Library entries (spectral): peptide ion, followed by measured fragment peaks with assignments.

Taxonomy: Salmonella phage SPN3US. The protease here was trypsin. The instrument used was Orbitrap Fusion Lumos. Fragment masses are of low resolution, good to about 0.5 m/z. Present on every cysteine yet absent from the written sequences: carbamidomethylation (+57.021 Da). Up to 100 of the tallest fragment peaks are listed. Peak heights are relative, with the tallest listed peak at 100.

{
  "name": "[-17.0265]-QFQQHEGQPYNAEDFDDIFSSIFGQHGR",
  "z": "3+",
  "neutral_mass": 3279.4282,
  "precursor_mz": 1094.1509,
  "moz": [110.15,120.13,136.10,175.16,183.18,185.12,186.22,201.14,211.14,213.16,232.15,233.15,245.08,261.14,270.23,288.21,299.28,316.09,318.08,339.06,343.16,344.23,351.19,356.09,357.10,360.14,369.20,375.15,378.21,387.18,392.10,446.22,451.26,452.16,453.07,456.32,463.13,484.13,489.20,493.25,497.25,514.24,542.29,550.24,554.20,555.24,558.21,568.29,568.94,575.24,588.20,599.18,622.13,624.33,627.24,631.35,644.24,645.32,652.30,673.28,675.46,682.41,685.39,690.26,701.29,702.29,706.35,717.30,753.31,781.30,813.44,814.51,815.39,830.33,831.30,838.42,839.29,855.36,864.23,901.38,902.48,924.66,938.41,949.36,962.32,966.27,967.35,988.38,989.38,1019.35,1020.43,1067.30,1135.38,1136.42,1163.48,1164.57,1226.47,1227.44,1328.54,1426.67],
  "int": [12,30,11,14,8,8,11,10,8,13,17,14,8,16,8,8,8,10,18,8,8,8,8,8,8,8,26,16,15,17,10,11,9,10,8,8,7,8,12,10,8,9,7,7,31,8,9,9,9,9,10,10,9,12,8,8,12,11,18,9,8,9,7,17,51,12,19,9,8,19,10,16,11,9,8,12,8,12,9,20,11,10,9,8,7,100,35,41,16,11,12,14,48,26,7,8,36,17,13,8],
  "label": ["H immonium","F immonium","Y immonium","y1","","y3 2+","","","","","y2","","","","","","","","","","","","y3-H2O or y6 2+","","","","y3","","","b3","","","y8 2+","","","","","","","","y4","","","","y5","y5 M+1","","y10 2+","","","","","","","","","","","b5","","","y12 2+","","","y6","y6 M+1","b12 2+","","","b6","y14 2+","y7","","","","b7","b7 M+1","","","y8","y8 M+1","","","b8-NH3","","b8","b8 M+1","y9","y9 M+1","","","","y10","y10 M+1","","","b10","b10 M+1","",""]
}
Probability: 0.99

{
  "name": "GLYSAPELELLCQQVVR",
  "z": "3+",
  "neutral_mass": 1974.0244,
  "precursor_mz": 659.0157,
  "moz": [110.20,120.15,129.18,130.16,136.12,143.18,147.11,155.12,157.15,159.20,169.23,171.19,173.14,175.18,183.15,185.21,187.20,197.18,199.19,200.17,201.24,211.18,213.26,215.19,226.22,227.15,228.18,229.21,233.15,240.13,242.13,243.15,244.13,261.17,268.20,269.11,270.23,272.21,274.21,284.17,288.16,296.24,300.19,311.22,327.25,340.23,341.26,342.20,353.22,356.15,369.17,373.21,374.22,375.23,381.25,387.22,390.17,417.27,443.29,454.32,456.04,469.24,472.31,474.28,486.14,501.27,503.26,528.35,529.26,530.34,542.30,545.36,560.22,572.18,585.17,587.23,590.36,595.24,602.41,616.33,627.14,629.35,631.35,641.31,642.34,650.36,718.34,730.40,789.39,790.36,829.44,830.44,902.43,936.44,943.42,976.44,1015.47,1089.48,1090.47,1106.52],
  "int": [14,61,23,14,58,35,22,26,15,14,15,24,14,37,37,28,18,15,28,33,17,33,19,18,17,42,100,13,24,17,15,16,16,27,36,14,14,15,25,19,15,16,14,19,14,21,45,14,25,14,14,21,15,17,16,15,27,15,24,19,14,22,16,18,19,25,23,15,15,16,14,14,16,14,14,14,14,13,71,19,15,28,15,25,16,14,18,31,85,20,51,18,30,48,18,58,16,37,16,28],
  "label": ["","","","","Y immonium","a2","","","","","","b2","","y1","","","","","","","","","","","","","","","","","","","","","","","","","y2","","","","","","","","","","","","","y3","","","","","","","","","","","","","","y4","","","","","","","","","","","","","","","","y5 or y10 2+","","","","","b7","","y6","y6 M+1","","","y7","","","","y8","","",""]
}
Probability: 0.99